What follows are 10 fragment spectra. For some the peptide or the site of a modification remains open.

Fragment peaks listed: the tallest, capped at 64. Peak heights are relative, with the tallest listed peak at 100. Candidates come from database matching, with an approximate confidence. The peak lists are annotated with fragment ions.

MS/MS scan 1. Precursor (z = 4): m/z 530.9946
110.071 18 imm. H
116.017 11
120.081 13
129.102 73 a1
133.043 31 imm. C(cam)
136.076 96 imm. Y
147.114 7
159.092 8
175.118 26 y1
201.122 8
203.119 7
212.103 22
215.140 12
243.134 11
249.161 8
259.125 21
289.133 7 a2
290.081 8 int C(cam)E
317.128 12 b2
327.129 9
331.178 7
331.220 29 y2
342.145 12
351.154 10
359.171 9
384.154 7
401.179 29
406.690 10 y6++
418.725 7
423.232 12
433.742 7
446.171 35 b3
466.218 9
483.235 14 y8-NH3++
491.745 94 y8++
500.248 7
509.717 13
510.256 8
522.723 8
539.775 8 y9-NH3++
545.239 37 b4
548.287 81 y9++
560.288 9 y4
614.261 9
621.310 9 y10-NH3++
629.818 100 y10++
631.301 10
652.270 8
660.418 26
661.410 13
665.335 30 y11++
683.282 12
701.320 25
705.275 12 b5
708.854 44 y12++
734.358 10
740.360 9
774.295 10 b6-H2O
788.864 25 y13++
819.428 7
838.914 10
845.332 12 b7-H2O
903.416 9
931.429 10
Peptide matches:
  (cam)-VC(cam)EVC(cam)SAYLGLHDNDRR	leaning

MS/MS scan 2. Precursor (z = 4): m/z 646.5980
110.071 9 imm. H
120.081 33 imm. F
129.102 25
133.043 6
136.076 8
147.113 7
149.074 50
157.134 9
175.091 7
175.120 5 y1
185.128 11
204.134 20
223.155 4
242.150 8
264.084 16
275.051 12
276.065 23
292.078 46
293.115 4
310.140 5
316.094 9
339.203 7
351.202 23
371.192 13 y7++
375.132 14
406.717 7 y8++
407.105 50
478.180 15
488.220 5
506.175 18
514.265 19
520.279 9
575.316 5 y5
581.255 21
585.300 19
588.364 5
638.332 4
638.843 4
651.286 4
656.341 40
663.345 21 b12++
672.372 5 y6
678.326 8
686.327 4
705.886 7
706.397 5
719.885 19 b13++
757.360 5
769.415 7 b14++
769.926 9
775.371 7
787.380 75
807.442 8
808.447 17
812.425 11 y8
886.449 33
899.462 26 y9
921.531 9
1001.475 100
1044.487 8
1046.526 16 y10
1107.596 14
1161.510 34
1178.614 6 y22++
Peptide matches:
  KVTSVVFHPSQDLVFSAS(-h2o)PDATIR	doubtful

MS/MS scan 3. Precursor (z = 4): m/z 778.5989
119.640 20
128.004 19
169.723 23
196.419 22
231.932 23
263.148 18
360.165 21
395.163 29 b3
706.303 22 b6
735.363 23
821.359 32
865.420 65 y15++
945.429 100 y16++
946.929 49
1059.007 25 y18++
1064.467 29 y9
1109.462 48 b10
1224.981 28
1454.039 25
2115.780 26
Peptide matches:
  EHQPDVDSSNIC(cam)TVQTHVEN(deam)QSANC(cam)LK	tentative
  EHQPDVDSSNIC(cam)TVQTHVENQSAN(deam)C(cam)LK	doubtful
  EHQPDVDSSNIC(cam)TVQTHVENQ(deam)SANC(cam)LK	doubtful
The site of the modification is ambiguous.
Source protein: Protein SCAF11 (SCAF11, Q99590)

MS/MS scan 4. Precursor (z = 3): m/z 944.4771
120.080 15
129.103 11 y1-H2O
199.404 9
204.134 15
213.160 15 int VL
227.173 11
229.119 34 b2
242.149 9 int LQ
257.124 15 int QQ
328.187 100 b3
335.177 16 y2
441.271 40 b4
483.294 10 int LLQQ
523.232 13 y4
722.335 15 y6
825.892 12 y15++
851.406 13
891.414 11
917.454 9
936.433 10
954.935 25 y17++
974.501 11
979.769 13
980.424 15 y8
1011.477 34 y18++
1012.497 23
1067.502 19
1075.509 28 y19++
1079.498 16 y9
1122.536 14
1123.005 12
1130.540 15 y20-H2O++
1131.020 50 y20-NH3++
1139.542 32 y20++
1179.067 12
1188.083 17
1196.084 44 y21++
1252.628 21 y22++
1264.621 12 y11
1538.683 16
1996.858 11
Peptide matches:
  IDVLLQQIEELGSEGKVEEAQGMM(cam)K	tentative
  IDVLLQQIEELGSEGKVEEAQGMMK(cam)	doubtful
  IDVLLQQIEELGSEGKVEEAQGM(cam)MK	doubtful
The site of the modification is ambiguous.

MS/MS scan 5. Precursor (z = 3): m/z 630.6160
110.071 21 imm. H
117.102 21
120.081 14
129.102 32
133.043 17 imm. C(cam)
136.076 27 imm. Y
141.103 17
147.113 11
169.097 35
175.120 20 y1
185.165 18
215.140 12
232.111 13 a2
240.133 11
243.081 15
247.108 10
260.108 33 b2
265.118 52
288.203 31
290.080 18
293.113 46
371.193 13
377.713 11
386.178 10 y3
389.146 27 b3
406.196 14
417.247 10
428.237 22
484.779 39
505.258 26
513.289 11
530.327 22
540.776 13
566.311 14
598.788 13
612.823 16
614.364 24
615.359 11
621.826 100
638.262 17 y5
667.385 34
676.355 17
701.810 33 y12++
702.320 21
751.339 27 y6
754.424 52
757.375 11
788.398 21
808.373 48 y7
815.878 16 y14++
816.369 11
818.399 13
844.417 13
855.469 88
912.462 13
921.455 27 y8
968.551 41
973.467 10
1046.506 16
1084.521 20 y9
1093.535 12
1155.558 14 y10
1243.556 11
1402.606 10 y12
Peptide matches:
  VC(cam)EVC(cam)SAYLGLHDND(-h2o)R	leaning
  VC(cam)EVC(cam)SAYLGLHD(-h2o)NDR	doubtful
The site of the modification is ambiguous.

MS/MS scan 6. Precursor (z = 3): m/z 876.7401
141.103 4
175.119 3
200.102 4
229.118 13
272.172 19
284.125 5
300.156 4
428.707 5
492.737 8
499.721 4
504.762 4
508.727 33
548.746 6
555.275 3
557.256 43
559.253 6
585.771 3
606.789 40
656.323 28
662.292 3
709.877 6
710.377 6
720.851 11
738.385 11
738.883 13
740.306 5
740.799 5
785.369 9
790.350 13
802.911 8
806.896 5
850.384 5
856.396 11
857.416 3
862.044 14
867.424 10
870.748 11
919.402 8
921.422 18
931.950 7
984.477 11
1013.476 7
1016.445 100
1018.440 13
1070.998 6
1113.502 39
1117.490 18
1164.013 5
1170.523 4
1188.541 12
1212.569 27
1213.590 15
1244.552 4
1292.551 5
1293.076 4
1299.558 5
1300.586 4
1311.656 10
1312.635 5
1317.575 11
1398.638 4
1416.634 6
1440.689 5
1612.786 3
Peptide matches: not identified

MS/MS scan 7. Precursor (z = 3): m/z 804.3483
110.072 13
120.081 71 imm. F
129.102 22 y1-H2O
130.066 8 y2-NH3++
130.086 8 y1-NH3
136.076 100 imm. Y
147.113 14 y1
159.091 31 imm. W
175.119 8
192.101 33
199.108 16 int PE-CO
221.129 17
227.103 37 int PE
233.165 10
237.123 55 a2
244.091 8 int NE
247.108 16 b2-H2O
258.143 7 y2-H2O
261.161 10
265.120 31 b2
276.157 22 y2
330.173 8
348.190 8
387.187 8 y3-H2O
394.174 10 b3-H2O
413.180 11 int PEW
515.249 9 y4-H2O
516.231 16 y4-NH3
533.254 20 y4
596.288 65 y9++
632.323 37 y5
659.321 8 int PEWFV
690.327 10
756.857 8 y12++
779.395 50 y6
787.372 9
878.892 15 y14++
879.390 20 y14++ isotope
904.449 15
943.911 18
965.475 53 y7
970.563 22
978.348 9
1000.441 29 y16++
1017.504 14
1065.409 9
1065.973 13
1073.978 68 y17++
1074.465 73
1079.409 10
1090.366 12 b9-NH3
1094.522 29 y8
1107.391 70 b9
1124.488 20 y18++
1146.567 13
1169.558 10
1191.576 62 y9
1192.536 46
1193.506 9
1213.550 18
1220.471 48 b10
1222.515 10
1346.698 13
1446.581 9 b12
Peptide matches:
  YTFNEDEGELPEWFVQEEK with a sodium ion in place of a proton (+21.982 Da); the site is not settled	fairly confident
Source protein: pre-rRNA 2'-O-ribose RNA methyltransferase FTSJ3 (FTSJ3, Q8IY81)

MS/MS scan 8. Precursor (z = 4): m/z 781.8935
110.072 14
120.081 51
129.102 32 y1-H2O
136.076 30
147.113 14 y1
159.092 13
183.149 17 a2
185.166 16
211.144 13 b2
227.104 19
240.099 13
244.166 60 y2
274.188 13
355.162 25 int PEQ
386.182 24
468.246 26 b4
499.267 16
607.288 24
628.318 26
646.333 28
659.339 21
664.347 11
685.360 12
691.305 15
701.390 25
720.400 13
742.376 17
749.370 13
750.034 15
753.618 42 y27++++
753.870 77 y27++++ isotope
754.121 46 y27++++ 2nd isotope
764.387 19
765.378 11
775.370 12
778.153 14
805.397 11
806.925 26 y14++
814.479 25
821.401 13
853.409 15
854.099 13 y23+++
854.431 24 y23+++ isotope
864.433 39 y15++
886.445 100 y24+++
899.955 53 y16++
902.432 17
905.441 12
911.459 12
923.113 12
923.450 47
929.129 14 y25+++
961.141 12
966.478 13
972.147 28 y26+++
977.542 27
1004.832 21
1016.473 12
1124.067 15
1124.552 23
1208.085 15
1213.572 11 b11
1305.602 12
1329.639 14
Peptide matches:
  LPEQPVDVPSEIADSSMTRPQELPELPK and a sodium ion in place of a proton (+21.982 Da), position not fixed by the fragments	tentative

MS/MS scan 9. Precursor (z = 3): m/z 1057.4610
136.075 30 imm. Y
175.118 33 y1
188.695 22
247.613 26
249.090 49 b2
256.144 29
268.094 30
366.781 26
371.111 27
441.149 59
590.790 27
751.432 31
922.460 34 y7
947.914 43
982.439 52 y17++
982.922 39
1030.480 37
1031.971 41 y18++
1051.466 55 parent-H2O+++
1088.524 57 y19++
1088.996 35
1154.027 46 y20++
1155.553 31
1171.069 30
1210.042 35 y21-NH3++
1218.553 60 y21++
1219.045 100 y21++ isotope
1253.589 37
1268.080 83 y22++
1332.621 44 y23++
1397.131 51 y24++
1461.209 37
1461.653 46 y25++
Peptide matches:
  M(ox)TEEEVEMLVAGHEDSN(deam)GC(cam)INYEELVR	doubtful
  M(ox)TEEEVEMLVAGHEDSNGC(cam)IN(deam)YEELVR	doubtful
The site of the modification is ambiguous.

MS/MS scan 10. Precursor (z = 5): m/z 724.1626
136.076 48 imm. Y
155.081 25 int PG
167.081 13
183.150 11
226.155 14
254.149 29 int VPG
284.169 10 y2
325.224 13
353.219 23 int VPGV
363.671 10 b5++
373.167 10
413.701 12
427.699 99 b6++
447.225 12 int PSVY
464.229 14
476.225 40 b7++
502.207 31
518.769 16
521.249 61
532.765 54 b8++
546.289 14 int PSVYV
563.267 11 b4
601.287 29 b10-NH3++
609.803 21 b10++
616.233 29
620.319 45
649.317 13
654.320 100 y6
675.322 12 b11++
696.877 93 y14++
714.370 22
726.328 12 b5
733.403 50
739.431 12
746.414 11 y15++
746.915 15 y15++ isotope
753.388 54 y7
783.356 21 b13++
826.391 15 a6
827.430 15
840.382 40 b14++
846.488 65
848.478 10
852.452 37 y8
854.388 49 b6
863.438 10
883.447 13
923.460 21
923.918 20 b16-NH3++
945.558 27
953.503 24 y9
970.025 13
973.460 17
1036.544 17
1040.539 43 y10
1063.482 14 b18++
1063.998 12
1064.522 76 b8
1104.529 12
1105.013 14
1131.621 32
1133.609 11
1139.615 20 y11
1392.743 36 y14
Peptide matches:
  RPH(cam)DYQPLPGMSENPSVYVPGVVSTVVPDSAHK	tentative
  RPHD(cam)YQPLPGMSENPSVYVPGVVSTVVPDSAHK	doubtful
  (cam)-RPHDYQPLPGMSENPSVYVPGVVSTVVPDSAHK	doubtful
The site of the modification is ambiguous.

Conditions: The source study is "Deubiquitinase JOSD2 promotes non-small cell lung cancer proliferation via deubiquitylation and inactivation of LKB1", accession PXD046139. Origin (species): Homo sapiens. The study asks how the deubiquitinase JOSD2 promotes non-small cell lung cancer growth, and it identifies LKB1 as a substrate whose kinase activity JOSD2 suppresses. The sample: material: cell lysate affinity pull-down. Digestion: trypsin. These are HCD spectra acquired on Q Exactive Plus.